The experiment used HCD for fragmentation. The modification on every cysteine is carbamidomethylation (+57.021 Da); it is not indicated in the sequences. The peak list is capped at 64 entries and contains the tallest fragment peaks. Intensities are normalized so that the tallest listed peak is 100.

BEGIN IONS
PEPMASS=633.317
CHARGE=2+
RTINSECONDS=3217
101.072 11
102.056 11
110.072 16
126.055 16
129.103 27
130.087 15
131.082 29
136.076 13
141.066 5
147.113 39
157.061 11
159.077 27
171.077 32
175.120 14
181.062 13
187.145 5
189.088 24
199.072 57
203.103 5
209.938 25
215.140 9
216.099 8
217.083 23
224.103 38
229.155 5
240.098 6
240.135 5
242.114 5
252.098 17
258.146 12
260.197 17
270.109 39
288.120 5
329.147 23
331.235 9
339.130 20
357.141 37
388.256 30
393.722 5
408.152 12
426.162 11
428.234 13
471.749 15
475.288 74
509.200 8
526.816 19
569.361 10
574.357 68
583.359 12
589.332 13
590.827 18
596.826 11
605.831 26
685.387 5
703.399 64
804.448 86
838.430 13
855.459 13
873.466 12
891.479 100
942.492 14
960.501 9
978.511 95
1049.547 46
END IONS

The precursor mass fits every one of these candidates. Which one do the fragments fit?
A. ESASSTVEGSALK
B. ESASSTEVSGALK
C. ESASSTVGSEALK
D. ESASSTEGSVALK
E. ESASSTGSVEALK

B: ESASSTEVSGALK. Matched b and y fragment ions: 11 for A, 13 for B, 10 for C, 11 for D and 10 for E.

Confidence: very high, 99%
Fragment assignments:
147.113  y1
260.197  y2
331.235  y3
388.256  y4
475.288  y5
574.357  y6
703.399  y7
804.448  y8
891.479  y9
978.511  y10
1049.547  y11
217.083  b2
288.120  b3
129.103  y1-18
130.087  y1-17
685.387  y7-18
393.722  y8-18(2+)
873.466  y9-18
960.501  y10-18
199.072  b2-18
270.109  b3-18
357.141  b4-18
102.056  a1
189.088  a2
131.082  SA-28 internal
141.066  SA-18 internal
159.077  SA internal
216.099  SGA internal